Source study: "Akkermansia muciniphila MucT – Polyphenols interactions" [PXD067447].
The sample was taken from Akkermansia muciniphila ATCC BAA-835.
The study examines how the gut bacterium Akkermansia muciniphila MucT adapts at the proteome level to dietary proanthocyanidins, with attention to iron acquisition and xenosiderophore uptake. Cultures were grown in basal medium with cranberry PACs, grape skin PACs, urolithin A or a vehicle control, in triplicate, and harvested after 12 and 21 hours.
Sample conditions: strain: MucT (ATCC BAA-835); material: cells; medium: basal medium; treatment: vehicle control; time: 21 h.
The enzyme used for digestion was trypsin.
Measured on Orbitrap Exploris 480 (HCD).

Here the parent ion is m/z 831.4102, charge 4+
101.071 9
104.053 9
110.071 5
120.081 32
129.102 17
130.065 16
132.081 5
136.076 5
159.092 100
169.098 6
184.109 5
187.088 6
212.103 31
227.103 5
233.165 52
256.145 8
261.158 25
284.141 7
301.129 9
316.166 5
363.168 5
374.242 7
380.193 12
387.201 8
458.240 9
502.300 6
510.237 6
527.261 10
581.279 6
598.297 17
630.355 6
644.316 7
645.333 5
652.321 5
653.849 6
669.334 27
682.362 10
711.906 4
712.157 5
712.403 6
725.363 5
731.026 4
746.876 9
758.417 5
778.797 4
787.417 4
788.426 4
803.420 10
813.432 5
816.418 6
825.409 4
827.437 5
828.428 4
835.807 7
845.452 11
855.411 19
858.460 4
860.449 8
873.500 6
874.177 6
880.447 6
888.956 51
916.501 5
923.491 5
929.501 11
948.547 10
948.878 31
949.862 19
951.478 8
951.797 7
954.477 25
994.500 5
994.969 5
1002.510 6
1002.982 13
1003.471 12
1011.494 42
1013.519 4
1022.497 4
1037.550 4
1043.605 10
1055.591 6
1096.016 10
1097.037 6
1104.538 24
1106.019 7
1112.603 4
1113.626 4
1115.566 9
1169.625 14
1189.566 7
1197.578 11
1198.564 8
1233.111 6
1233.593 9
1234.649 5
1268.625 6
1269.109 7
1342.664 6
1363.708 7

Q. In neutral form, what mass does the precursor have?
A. 3321.612 Da; that is (m/z − 1.00728) times 4.

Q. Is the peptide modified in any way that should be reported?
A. Modifications to report: none.

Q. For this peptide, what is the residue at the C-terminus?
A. It is lysine (K).

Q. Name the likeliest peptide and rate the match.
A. FIPNPAFAAWWNMGNLEGHGGPLSQQQINK, probability 99%

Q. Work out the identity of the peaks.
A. 159.09: imm(W), 233.17: a2, 888.96: y17^2, 1011.49: y19^2, 120.08: imm(F), 212.10: int PN, 954.48: y18^2, 261.16: b2, 1104.54: y20^2, 598.30: int PNPAFA, 129.10: y1-H2O, 1169.63: y11, 1002.98: y19-NH3^2, 380.19: int PNPA, 929.50: b9, 1197.58: y21^2, 845.45: y7, 803.42: y15^2, 1096.02: y20-NH3^2, 682.36: y13^2, 527.26: int PNPAF, 458.24: int PAFAA, 1115.57: b10, 746.88: y14^2, 301.13: int WN, 101.07: imm(Q), 104.05: imm(M), 860.45: y16^2, 374.24: y3, 1363.71: y13, 1106.02: b20^2, 1268.63: y23^2, 169.10: int PA, 502.30: y4, 1233.11: y22^2, 1055.59: y9, 653.85: y12^2, 880.45: y17-NH3^2, 630.36: y5, 184.11: int PN-CO, 758.42: y6, 110.07: imm(H), 316.17: int PAF, 827.44: y7-H2O, 645.33: y12-NH3^2, 788.43: b7 M+1, 828.43: y7-NH3, 787.42: b7, 1112.60: y10, 858.46: b8

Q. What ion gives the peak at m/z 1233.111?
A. Assignment for m/z 1233.111: y22^2, i.e. the last 22 residues (AWWNMGNLEGHGGPLSQQQINK), charge 2+.